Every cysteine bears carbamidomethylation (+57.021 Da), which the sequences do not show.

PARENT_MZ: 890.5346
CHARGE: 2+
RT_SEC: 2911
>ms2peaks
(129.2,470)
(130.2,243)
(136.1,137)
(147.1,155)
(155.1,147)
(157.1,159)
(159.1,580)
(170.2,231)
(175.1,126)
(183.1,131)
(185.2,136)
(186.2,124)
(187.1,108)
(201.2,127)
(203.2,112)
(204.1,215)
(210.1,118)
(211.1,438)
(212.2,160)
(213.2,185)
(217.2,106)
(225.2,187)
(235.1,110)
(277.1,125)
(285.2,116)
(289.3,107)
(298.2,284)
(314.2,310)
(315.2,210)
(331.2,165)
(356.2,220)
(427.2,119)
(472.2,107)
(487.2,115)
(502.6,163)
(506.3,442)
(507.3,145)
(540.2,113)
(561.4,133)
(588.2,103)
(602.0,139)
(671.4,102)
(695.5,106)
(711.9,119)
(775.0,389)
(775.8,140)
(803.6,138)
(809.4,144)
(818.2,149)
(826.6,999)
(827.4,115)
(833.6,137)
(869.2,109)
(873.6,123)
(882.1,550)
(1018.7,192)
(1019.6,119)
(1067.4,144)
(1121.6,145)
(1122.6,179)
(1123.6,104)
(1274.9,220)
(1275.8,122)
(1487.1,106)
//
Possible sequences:
1. RHPDYSVVLLLRLAK: 99%
PTMs: none
Calculated mass: 1779.0519 Da
Precursor error: +1.5 ppm
Bond coverage: 5 of 14
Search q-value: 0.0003
Source protein: Albumin (ALB, P02768)
Position in protein: 361-375
Precursor neutral mass: 1779.055 Da
Assigned peaks:
  147.1 y1
  331.2 y3
  826.6 y7
  1274.9 y11
  1487.1 y13
  506.3 b4
  201.2 y2-NH3
  314.2 y3-NH3
  277.1 b2-NH3
  129.2 a1
  695.5 y12(2+) or y6-H2O
  136.1 imm(Y)
  507.3 b4 13C
  1275.8 y11 13C

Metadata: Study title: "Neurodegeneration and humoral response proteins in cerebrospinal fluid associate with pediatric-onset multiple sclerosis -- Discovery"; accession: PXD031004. Sample species: Homo sapiens. enzyme=trypsin. Analysis was carried out on Orbitrap Fusion. The fragment scans are low resolution (about ±0.5 m/z).